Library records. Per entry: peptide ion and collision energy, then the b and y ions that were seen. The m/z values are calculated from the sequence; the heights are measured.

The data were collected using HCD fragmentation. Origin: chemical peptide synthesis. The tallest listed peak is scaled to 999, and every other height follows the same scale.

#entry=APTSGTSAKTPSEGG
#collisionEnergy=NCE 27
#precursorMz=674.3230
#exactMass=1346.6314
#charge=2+
| Mass | Intensity | Annotation |
| :-: | :-: | :-: |
| 133.061 | 64 | y2 |
| 169.097 | 337 | b2 |
| 262.103 | 79 | y3 |
| 270.145 | 309 | b3 |
| 349.135 | 46 | y4 |
| 357.177 | 155 | b4 |
| 414.198 | 114 | b5 |
| 446.188 | 619 | y5 |
| 500.259 | 19 | b11(2+) |
| 515.246 | 154 | b6 |
| 543.775 | 86 | b12(2+) |
| 547.236 | 219 | y6 |
| 590.278 | 139 | y13(2+) |
| 602.278 | 84 | b7 |
| 608.296 | 460 | b13(2+) |
| 636.807 | 145 | b14(2+) |
| 638.804 | 999 | y14(2+) |
| 673.315 | 93 | b8 |
| 675.331 | 237 | y7 |
| 746.368 | 243 | y8 |
| 801.410 | 115 | b9 |
| 833.400 | 382 | y9 |
| 902.458 | 313 | b10 |
| 934.448 | 265 | y10 |
| 991.469 | 413 | y11 |
| 1078.501 | 445 | y12 |
| 1086.543 | 82 | b12 |
| 1179.549 | 439 | y13 |
| 1215.585 | 26 | b13 |

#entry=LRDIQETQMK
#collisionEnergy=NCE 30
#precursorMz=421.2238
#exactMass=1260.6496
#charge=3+
| Mass | Intensity | Annotation |
| :-: | :-: | :-: |
| 147.113 | 429 | y1 |
| 193.113 | 127 | b3(2+) |
| 270.192 | 70 | b2 |
| 278.153 | 290 | y2 |
| 313.685 | 20 | b5(2+) |
| 385.219 | 999 | b3 |
| 406.212 | 81 | y3 |
| 498.303 | 550 | b4 |
| 507.260 | 321 | y4 |
| 636.302 | 487 | y5 |
| 755.405 | 31 | b6 |
| 764.361 | 28 | y6 |

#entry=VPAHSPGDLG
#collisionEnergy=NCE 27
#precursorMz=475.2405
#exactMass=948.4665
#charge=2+
| Mass | Intensity | Annotation |
| :-: | :-: | :-: |
| 189.123 | 227 | y2 |
| 197.128 | 35 | b2 |
| 268.166 | 4 | b3 |
| 304.150 | 8 | y3 |
| 381.182 | 454 | b8(2+) |
| 405.224 | 60 | b4 |
| 425.706 | 355 | y9(2+) |
| 437.725 | 90 | b9(2+) |
| 458.225 | 103 | y5 |
| 492.257 | 124 | b5 |
| 545.257 | 39 | y6 |
| 589.309 | 3 | b6 |
| 646.331 | 39 | b7 |
| 682.315 | 15 | y7 |
| 753.353 | 69 | y8 |
| 761.358 | 999 | b8 |
| 850.405 | 204 | y9 |
| 874.442 | 20 | b9 |

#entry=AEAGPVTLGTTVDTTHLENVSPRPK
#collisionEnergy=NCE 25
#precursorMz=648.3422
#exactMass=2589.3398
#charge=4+
| Mass | Intensity | Annotation |
| :-: | :-: | :-: |
| 147.113 | 7 | y1 |
| 201.087 | 999 | b2 |
| 244.166 | 13 | y2 |
| 249.163 | 8 | y4(2+) |
| 272.124 | 210 | b3 |
| 292.679 | 24 | y5(2+) |
| 329.146 | 142 | b4 |
| 342.214 | 7 | y6(2+) |
| 460.253 | 7 | y12(3+) |
| 463.756 | 5 | y8(2+) |
| 497.319 | 105 | y4 |
| 498.595 | 11 | y13(3+) |
| 520.298 | 12 | y9(2+) |
| 525.267 | 97 | b6 |
| 531.618 | 50 | y14(3+) |
| 565.300 | 73 | y15(3+) |
| 584.352 | 119 | y5 |
| 588.828 | 28 | y10(2+) |
| 598.983 | 64 | y16(3+) |
| 617.990 | 106 | y17(3+) |
| 626.314 | 163 | b7 |
| 639.352 | 119 | y11(2+) |
| 655.685 | 82 | y18(3+) |
| 689.367 | 87 | y19(3+) |
| 689.875 | 86 | y12(2+) |
| 722.390 | 28 | y20(3+) |
| 739.398 | 43 | b8 |
| 747.389 | 346 | y13(2+) |
| 754.741 | 361 | y21(3+) |
| 773.748 | 140 | y22(3+) |
| 796.420 | 34 | b9 |
| 796.923 | 274 | y14(2+) |
| 797.427 | 462 | y23(3+) |
| 840.442 | 9 | y24(3+) |
| 847.447 | 208 | y15(2+) |
| 897.449 | 19 | b18(2+) |
| 897.468 | 19 | b10 |
| 897.971 | 155 | y16(2+) |
| 926.482 | 574 | y17(2+) |
| 954.471 | 19 | b19(2+) |
| 983.024 | 147 | y18(2+) |
| 998.515 | 10 | b11 |
| 1004.005 | 7 | b20(2+) |
| 1033.547 | 178 | y19(2+) |
| 1039.589 | 9 | y9 |
| 1083.082 | 14 | y20(2+) |

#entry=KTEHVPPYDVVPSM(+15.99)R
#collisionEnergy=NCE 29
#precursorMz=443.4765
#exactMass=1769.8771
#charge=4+
| Mass | Intensity | Annotation |
| :-: | :-: | :-: |
| 175.119 | 42 | y1 |
| 253.623 | 291 | y4(2+) |
| 303.157 | 22 | y5(2+) |
| 322.154 | 7 | y2 |
| 346.690 | 41 | b6(2+) |
| 359.193 | 7 | b3 |
| 395.216 | 49 | b7(2+) |
| 409.186 | 80 | y3 |
| 476.748 | 52 | b8(2+) |
| 496.251 | 40 | b4 |
| 506.239 | 999 | y4 |
| 534.261 | 906 | b9(2+) |
| 583.796 | 279 | b10(2+) |
| 595.320 | 339 | b5 |
| 605.308 | 27 | y5 |
| 692.373 | 34 | b6 |
| 952.489 | 6 | b8 |
| 1067.516 | 234 | b9 |
| 1166.584 | 20 | b10 |